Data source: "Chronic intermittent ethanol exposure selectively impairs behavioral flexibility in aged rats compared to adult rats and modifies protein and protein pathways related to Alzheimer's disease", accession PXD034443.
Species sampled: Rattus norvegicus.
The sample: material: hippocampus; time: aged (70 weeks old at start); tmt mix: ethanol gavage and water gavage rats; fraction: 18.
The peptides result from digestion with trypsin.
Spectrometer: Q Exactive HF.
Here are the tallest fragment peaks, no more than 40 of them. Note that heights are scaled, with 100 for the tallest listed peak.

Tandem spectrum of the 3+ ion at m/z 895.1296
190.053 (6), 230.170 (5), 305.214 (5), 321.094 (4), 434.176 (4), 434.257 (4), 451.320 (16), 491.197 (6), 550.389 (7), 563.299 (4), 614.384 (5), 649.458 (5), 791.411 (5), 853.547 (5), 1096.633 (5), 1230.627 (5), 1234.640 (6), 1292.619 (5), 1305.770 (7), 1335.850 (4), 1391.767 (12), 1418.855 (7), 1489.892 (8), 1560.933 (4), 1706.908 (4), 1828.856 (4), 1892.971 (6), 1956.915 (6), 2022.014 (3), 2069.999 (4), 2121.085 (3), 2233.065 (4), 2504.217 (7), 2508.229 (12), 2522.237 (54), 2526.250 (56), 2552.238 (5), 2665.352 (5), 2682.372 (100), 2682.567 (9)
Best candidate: unknown
Measured neutral mass: 2682.367 Da